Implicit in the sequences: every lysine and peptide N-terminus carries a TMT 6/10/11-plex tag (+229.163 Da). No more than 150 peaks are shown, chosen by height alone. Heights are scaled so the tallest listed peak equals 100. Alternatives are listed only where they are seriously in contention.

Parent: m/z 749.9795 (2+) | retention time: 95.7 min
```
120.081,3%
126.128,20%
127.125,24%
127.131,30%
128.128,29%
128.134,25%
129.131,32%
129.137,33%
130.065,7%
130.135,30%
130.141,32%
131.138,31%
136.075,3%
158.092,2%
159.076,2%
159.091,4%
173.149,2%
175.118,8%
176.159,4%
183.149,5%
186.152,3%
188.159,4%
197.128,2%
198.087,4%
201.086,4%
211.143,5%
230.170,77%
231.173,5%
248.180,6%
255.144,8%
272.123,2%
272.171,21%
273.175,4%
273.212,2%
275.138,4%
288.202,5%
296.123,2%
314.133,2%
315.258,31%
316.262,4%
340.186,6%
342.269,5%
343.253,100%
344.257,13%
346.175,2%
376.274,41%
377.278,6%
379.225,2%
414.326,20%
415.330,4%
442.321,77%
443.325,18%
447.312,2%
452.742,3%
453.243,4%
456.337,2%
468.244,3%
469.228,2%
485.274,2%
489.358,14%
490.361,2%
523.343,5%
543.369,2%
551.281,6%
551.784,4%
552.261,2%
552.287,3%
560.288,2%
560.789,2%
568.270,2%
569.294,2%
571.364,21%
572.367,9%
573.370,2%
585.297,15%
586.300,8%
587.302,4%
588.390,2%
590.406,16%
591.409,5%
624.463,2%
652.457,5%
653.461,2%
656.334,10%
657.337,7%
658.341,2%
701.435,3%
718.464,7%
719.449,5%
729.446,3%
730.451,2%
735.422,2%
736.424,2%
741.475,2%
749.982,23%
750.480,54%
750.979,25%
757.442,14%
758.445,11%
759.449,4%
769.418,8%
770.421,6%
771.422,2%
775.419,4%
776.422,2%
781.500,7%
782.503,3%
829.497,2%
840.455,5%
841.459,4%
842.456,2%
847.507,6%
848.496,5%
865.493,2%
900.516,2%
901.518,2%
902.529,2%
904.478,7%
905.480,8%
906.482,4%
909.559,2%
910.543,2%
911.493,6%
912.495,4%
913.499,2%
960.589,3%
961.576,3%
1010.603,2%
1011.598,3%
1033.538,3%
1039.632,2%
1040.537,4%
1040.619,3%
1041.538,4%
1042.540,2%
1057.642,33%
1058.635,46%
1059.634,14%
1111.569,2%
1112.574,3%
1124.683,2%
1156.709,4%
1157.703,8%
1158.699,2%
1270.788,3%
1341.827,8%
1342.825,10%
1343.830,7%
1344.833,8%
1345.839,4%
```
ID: LVPLEQTIK
ID confidence: 0.99
Modifications: only the fixed ones
Chemical formula: C64[13C]8H125N13[15N]2O18
Mass error: -6.1 ppm
Intensity explained: 60%
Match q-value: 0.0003
Neutral mass: 1497.944 Da
Peak assignments:
126.13	reporter
127.13	reporter
127.13	reporter
128.13	reporter
128.13	reporter
129.13	reporter
129.14	reporter
130.14	reporter
130.14	reporter
131.14	reporter
183.15	internal-PL-CO
197.13	internal-VP
211.14	internal-PL
230.17	cleaved tag
231.17	cleaved tag isotope
315.26	a1
316.26	a1 isotope
340.19	internal-PLE
343.25	b1
344.26	b1 isotope
376.27	y1
377.28	y1 isotope
414.33	a2
415.33	a2 isotope
442.32	b2
443.33	b2 isotope
468.24	internal-PLEQ
489.36	y2
490.36	y2 isotope
569.29	internal-PLEQT
590.41	y3
591.41	y3 isotope
624.46	a4
652.46	b4
653.46	b4 isotope
701.44	y4-NH3
718.46	y4
741.48	p-NH3++
749.98	p++
781.50	b5
782.50	b5 isotope
829.50	y5-H2O
847.51	y5
909.56	b6
960.59	y6
1010.60	b7
1039.63	y7-H2O
1040.62	y7-NH3
1057.64	y7
1156.71	y8

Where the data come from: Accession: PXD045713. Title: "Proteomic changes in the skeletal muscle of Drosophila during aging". Biological source: Drosophila melanogaster. Sample details: run type: fraction series; strain: w1118; material: thorax (skeletal muscle), male; mixed conditions: age 1 week and 8 weeks; fraction: 4. Digestion protease: trypsin. The peptide ions were fragmented by HCD; the mass spectrometer was Orbitrap Fusion.